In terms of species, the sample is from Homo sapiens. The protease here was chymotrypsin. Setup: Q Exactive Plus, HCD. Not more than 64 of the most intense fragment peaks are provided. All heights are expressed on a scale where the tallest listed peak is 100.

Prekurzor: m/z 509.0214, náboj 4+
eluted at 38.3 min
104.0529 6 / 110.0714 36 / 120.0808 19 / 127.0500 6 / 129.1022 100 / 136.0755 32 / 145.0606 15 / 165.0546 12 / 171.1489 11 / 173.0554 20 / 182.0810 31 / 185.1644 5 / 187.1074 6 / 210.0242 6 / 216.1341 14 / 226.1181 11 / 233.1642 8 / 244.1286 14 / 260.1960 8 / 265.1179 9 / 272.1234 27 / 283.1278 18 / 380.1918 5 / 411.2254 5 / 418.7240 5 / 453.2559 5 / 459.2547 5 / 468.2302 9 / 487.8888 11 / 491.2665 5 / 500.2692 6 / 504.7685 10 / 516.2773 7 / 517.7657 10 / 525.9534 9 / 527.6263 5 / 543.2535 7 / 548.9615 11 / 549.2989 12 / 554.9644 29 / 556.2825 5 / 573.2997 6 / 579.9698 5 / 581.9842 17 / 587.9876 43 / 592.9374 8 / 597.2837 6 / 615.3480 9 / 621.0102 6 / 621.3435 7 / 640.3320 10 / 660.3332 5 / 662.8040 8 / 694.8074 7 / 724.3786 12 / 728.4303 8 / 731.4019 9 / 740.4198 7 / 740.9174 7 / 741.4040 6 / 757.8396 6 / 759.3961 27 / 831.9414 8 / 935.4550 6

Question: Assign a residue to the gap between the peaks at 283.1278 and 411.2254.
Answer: The two peaks differ by 128.0976; this matches lysine (K), residue mass 128.0950.

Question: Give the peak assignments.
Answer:
110.0714 → imm H
136.0755 → imm Y
145.0606 → a2
173.0554 → b2
182.0810 → y1
187.1074 → VS internal
216.1341 → SK internal
244.1286 → a3
265.1179 → y2-H2O
272.1234 → b3
283.1278 → y2
380.1918 → y6-H2O++
411.2254 → y3
459.2547 → TQKT internal
468.2302 → y8++
491.2665 → b10-H2O++
504.7685 → prec-NH3++++
517.7657 → y9++
525.9534 → y14+++
554.9644 → y15+++
587.9876 → y16+++
621.0102 → y17+++
621.3435 → y17+++ iso1
640.3320 → y5
724.3786 → y13++
831.9414 → y15++
935.4550 → y8

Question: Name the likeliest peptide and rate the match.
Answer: DGVVSKGDKIVSAHTQKTY (0.99)